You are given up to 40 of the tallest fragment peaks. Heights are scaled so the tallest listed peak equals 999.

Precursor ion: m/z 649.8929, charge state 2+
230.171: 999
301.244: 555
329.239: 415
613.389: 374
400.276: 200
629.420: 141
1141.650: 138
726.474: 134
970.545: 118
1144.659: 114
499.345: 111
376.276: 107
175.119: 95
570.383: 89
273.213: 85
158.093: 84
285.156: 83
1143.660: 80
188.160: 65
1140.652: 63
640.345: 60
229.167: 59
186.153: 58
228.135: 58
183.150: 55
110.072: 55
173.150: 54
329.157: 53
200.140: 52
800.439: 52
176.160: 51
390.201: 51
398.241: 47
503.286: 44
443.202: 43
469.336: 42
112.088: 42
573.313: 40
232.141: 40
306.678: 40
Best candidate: [TMT6plex]-VAVNILNNGR (prob. 0.99)
Modifications: a TMT 6/10/11-plex tag on the N-terminus
Formula: C53[13C]4H100N17[15N]O16
Monoisotopic mass: 1297.7669 Da
Explained intensity: 71%
Backbone bonds with an ion: 7 of 9
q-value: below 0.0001
Protein match: Very long-chain specific acyl-CoA dehydrogenase, mitochondrial (Acadvl, P50544)
Position in protein: 333-342
Residues the ladder does not order: L6-N8
Peak assignments: 112.088: immonium R-NH3, 158.093: y1-NH3, 175.119: y1, 200.140: NI-CO internal, 228.135: NI internal, 230.171: whole tag, 232.141: y2, 285.156: AVN internal, 301.244: a1, 329.157: y3-NH3, 329.239: b1, 398.241: AVNI internal, 400.276: b2, 443.202: y4-NH3, 499.345: b3, 573.313: y5, 613.389: b4, 726.474: b5, 800.439: y7, 970.545: y9

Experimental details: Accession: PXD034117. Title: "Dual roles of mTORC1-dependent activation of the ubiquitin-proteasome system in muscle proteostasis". The sample was prepared from Mus musculus. Proteolytic enzyme: trypsin. Tandem mass spectra were obtained on Q Exactive HF.